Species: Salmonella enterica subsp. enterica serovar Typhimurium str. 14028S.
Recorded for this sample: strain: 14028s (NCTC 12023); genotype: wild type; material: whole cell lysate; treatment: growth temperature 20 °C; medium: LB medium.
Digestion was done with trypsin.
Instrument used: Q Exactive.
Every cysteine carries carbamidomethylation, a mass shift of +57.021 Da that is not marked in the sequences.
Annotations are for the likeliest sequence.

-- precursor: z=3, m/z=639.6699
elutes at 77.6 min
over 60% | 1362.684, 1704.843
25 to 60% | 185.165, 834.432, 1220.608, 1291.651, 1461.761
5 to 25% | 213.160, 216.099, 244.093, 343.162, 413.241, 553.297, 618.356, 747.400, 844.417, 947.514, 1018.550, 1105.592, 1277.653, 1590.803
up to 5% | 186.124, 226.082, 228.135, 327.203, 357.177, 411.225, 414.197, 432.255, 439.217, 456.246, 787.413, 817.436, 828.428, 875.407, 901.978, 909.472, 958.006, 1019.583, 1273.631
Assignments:
185.165: a2
213.160: b2
216.099: int(NE-CO)
226.082: int(NE-H2O)
228.135: int(LN)
244.093: int(NE)
327.203: b3
343.162: int(NEV)
357.177: int(LNE)
414.197: int(NEVA)
432.255: y3
439.217: b4-NH3
456.246: b4
553.297: y10(2+)
618.356: y5
747.400: y6
834.432: y7
844.417: y16-NH3(2+)
909.472: y17(2+)
947.514: y8
1018.550: y9
1105.592: y10
1220.608: y11
1273.631: y12-H2O
1291.651: y12
1362.684: y13
1461.761: y14
1590.803: y15
1704.843: y16
Leading candidate: VLNEVAADSALSESVREK (99%)
Elemental formula: C80H137N23O31
Monoisotopic mass: 1915.9851 Da
Precursor error: +1.5 ppm
Explained intensity: 90%
Backbone bonds with an ion: 14 of 17
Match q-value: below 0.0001
Observed mass: 1915.988 Da
Order taken from the database: S14-V15, R16-K18